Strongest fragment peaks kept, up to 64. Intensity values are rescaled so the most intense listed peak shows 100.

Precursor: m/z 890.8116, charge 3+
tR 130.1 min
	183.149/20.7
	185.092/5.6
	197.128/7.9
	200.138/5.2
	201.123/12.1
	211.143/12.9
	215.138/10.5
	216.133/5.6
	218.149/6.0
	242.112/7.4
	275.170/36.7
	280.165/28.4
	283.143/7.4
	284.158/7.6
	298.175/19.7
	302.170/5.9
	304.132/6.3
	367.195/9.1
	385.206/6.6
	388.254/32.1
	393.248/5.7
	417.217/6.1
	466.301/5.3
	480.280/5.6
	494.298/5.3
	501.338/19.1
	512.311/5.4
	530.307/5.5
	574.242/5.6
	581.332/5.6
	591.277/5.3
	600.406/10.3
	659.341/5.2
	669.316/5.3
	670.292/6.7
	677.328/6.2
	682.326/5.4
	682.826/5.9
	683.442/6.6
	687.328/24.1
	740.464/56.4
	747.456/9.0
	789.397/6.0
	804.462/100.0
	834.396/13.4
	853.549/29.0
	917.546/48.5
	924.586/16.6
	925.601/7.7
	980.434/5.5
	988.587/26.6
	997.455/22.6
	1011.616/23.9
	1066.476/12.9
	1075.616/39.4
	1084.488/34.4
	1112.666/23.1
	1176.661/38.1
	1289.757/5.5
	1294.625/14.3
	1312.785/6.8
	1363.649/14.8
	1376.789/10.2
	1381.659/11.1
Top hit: SKEN[Deamidated]NIFYSPISITSALGM[Oxidation]VLLGAK [toss-up]; else SKENN[Deamidated]IFYSPISITSALGM[Oxidation]VLLGAK [toss-up]
These differ only in where the modification sits.
Assignments for the first candidate:
int(PI-CO)	183.149
int(SP)	185.092
int(IT-H2O)	197.128
y2-H2O+	200.138
y2-NH3+	201.123
int(PI)	211.143
int(IT)	215.138
b2+	216.133
y2+	218.149
y3+	275.170
int(SPI-H2O)	280.165
int(SIT-H2O)	284.158
int(SPI)	298.175
int(SIT)	302.170
int(GM[Oxidation]V)	304.132
int(SPIS)	385.206
y4+	388.254
int(LGM[Oxidation]V)	417.217
y5+	501.338
b5+	574.242
b10++	591.277
y6+	600.406
b6-H2O+	669.316
b12-H2O++	682.326
b12-NH3++	682.826
y7-CH4SO+	683.442
b6+	687.328
y8-CH4SO+	740.464
b14-H2O++	789.397
y8+	804.462
b7+	834.396
y9-CH4SO+	853.549
y9+	917.546
y10-CH4SO+	924.586
b8-NH3+	980.434
y10+	988.587
b8+	997.455
y11-CH4SO+	1011.616
b9-H2O+	1066.476
y11+	1075.616
b9+	1084.488
y12-CH4SO+	1112.666
y12+	1176.661
y13+	1289.757
b11+	1294.625
y14-CH4SO+	1312.785
b12-H2O+	1363.649
y14+	1376.789
b12+	1381.659

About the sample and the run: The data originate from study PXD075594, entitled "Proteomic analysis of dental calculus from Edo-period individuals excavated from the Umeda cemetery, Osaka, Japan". The sample under study is from Homo sapiens. Experimental condition: material: dental calculus (archaeological). Proteins were proteolysed with trypsin. The instrument was Q Exactive Plus, and the fragmentation method was HCD.